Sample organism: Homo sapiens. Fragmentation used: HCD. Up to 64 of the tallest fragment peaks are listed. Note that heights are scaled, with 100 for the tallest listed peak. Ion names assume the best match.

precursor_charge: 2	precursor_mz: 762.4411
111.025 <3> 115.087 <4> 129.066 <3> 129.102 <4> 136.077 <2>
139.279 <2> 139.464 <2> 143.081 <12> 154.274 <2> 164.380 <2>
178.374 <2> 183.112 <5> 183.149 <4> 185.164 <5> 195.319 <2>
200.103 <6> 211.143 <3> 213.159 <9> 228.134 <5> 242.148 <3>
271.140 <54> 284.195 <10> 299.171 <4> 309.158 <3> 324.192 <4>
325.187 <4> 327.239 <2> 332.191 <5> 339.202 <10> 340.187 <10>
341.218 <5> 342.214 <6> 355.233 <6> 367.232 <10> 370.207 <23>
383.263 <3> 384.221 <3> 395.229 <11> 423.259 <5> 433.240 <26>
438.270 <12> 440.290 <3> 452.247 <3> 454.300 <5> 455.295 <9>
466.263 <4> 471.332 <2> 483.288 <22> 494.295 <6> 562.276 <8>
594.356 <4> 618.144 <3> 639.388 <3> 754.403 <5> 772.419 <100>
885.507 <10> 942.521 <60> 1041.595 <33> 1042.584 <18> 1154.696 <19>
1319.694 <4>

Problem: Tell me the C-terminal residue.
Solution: K = lysine.

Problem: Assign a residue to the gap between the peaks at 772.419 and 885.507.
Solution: A residue mass of 113.084, that of leucine or isoleucine (L/I), matches the observed gap of 113.088.

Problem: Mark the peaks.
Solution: 115.087 -> a2+ | 129.102 -> y1-H2O+ | 143.081 -> b2+ | 183.149 -> internal IP-CO | 185.164 -> internal VL-CO | 200.103 -> internal AQ | 211.143 -> internal IP | 213.159 -> internal VL | 228.134 -> internal QV | 271.140 -> b3+ | 299.171 -> internal AQV | 332.191 -> y3+ | 340.187 -> internal PLE | 341.218 -> internal QVL | 342.214 -> a4+ | 367.232 -> internal VGIP | 370.207 -> b4+ | 383.263 -> internal LVGI | 433.240 -> y4+ | 455.295 -> a5+ | 466.263 -> b5-NH3+ | 483.288 -> b5+ | 562.276 -> y5+ | 639.388 -> b7+ | 754.403 -> y7-H2O+ | 772.419 -> y7+ | 885.507 -> y8+ | 942.521 -> y9+ | 1041.595 -> y10+ | 1154.696 -> y11+

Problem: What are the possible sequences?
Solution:
1. AAQVLVGIPLETGQK 99%

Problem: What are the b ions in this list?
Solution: b2, b3, b4, b5 and b7.

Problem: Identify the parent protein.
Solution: COP9 signalosome complex subunit 4 (COPS4, Q9BT78), residues 123 to 137.

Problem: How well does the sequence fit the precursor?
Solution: Calculated m/z: 762.4432; error: -2.8 ppm.

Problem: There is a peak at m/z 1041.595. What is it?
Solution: The peak at m/z 1041.595 is y10+: the last 10 residues (VGIPLETGQK), charge 1+.